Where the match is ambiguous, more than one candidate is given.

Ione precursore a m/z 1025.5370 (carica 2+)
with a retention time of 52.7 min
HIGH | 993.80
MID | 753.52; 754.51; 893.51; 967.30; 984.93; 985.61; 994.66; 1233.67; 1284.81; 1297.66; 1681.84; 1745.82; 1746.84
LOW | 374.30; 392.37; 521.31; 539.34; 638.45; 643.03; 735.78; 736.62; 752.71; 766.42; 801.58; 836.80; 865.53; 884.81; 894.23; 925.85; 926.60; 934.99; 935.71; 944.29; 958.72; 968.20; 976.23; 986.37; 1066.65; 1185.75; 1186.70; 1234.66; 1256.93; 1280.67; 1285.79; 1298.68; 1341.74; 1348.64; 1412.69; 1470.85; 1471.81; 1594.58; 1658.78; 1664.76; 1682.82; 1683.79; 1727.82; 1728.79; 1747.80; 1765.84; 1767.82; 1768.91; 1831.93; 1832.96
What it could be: {"[iTRAQ8plex]-SFVDK[iTRAQ8plex]VGESNNM[Oxidation]V": 0.99}
Modifications: an iTRAQ 8-plex tag on the N-terminus, an iTRAQ 8-plex tag on K5 and oxidation on M12; Chemical formula: C74[13C]14H144N22[15N]2O29S; Calculated mass: 2049.0662 Da; Matched intensity: 34%; Bonds covered: 10 of 12; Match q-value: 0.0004; From protein: Golgi transport 1B (Golt1b, B0BNB0); Protein positions: 126-138; Precursor neutral mass: 2049.059 Da
Peak assignments:
- b1+, 392.37
- b2-H2O+, 521.31
- b2+, 539.34
- b3+, 638.45
- b4+, 753.52
- b4+ iso1, 754.51
- y7+, 766.42
- y8+, 865.53
- b11++, 893.51
- b12++, 967.30
- b5+, 1185.75
- b5+ iso1, 1186.70
- y9-NH3+, 1280.67
- b6+, 1284.81
- b6+ iso1, 1285.79
- y9+, 1297.66
- y9+ iso1, 1298.68
- b7+, 1341.74
- y10+, 1412.69
- b8+, 1470.85
- b8+ iso1, 1471.81
- y12+, 1658.78

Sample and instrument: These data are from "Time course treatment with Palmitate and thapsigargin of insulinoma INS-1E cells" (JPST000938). Taxonomy: Rattus rattus. Experimental condition: material: INS-1E insulinoma cells; strain: INS-1E. Digestion protease: trypsin. Instrument = LTQ Orbitrap Velos; fragmentation = CID. MS2 resolution: low (0.5 m/z tolerance).